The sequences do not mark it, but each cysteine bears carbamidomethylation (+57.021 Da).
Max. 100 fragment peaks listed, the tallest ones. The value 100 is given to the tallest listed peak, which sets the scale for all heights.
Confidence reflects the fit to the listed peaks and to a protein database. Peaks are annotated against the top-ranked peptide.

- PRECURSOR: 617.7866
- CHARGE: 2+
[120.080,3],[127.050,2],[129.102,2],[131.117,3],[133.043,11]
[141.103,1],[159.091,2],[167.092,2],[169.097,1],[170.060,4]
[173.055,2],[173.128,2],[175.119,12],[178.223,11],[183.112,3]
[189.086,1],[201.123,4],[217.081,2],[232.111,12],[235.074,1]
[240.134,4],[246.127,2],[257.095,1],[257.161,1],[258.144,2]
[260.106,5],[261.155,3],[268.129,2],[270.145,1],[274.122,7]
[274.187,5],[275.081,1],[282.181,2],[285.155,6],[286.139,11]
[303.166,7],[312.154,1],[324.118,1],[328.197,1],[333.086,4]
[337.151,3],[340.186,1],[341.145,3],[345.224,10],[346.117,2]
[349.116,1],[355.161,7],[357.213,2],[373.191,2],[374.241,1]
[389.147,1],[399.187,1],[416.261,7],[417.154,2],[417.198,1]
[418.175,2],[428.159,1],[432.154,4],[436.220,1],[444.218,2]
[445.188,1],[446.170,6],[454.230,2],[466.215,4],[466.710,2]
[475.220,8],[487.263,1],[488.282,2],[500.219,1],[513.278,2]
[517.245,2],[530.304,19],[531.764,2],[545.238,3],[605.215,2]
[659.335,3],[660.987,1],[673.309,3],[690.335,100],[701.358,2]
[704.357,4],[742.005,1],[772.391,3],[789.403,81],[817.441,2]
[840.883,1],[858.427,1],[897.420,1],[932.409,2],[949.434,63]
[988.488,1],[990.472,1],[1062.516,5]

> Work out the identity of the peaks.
[(133.043, "imm(C(cam))"), (173.055, "b2"), (175.119, "y1"), (232.111, "CV-CO internal"), (246.127, "LC-CO internal"), (257.161, "y2-NH3"), (258.144, "a3"), (260.106, "CV internal"), (268.129, "b3-H2O"), (274.122, "LC internal"), (274.187, "y2"), (275.081, "CN internal"), (286.139, "b3"), (328.197, "y3-NH3"), (345.224, "y3"), (346.117, "CNA internal"), (373.191, "LCV internal"), (389.147, "DLC internal"), (416.261, "y4"), (417.154, "CNAA internal"), (418.175, "a4"), (428.159, "b4-H2O"), (445.188, "VCNA internal"), (446.170, "b4"), (466.710, "y8-NH3++"), (475.220, "y8++"), (513.278, "y5-NH3"), (517.245, "a5"), (530.304, "y5"), (531.764, "y9++"), (545.238, "b5"), (673.309, "y6-NH3"), (690.335, "y6"), (789.403, "y7"), (932.409, "y8-NH3"), (949.434, "y8"), (1062.516, "y9")]

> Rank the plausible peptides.
GDLCVCNAAVR [0.99]

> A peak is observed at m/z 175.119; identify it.
At m/z 175.119 the ion is y1, which denotes the last residue (R), charge 1+.